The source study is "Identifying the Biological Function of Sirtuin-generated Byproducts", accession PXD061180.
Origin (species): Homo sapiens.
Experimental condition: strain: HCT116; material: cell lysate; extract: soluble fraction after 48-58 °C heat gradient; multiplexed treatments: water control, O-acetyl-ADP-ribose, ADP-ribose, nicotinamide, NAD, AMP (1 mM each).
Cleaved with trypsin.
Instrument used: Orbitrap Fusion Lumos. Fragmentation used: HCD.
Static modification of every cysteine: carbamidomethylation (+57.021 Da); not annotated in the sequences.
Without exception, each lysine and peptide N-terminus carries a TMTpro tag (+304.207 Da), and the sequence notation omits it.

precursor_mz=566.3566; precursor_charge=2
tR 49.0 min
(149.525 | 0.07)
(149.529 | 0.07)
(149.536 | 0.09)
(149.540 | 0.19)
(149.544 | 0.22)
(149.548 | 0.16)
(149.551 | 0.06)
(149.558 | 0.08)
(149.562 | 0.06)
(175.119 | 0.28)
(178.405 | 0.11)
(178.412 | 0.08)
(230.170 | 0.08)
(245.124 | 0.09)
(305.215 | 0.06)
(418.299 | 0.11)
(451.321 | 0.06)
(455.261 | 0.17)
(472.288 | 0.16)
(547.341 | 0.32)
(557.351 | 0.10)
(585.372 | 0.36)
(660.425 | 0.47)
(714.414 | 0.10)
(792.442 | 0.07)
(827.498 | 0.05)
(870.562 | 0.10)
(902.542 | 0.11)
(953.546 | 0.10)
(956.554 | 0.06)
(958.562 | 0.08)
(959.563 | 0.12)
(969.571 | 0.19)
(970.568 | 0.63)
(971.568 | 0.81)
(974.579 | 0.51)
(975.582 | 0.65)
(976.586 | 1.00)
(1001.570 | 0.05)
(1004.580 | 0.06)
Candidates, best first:
1) LELPLSR [98%]
Modifications: only the fixed ones
Elemental formula: C45[13C]7H91N11[15N]2O14
Monoisotopic mass: 1130.6984 Da
Mass error: +0.2 ppm
Matched intensity: 29%
Cleavages seen: 5 of 6
From protein: RNA-binding protein MEX3D (MEX3D, Q86XN8)
Neutral mass: 1130.699 Da
Matched peaks: 175.119 [y1 +R], 472.288 [y4 +PLS], 585.372 [y5 +L], 714.414 [y6 +E], 418.299 [b1 +L], 547.341 [b2 +E], 660.425 [b3 +L], 870.562 [b5 +PL], 245.124 [y2-NH3], 455.261 [y4-NH3], 557.351 [p-H2O^2+], 305.215 [whole tag]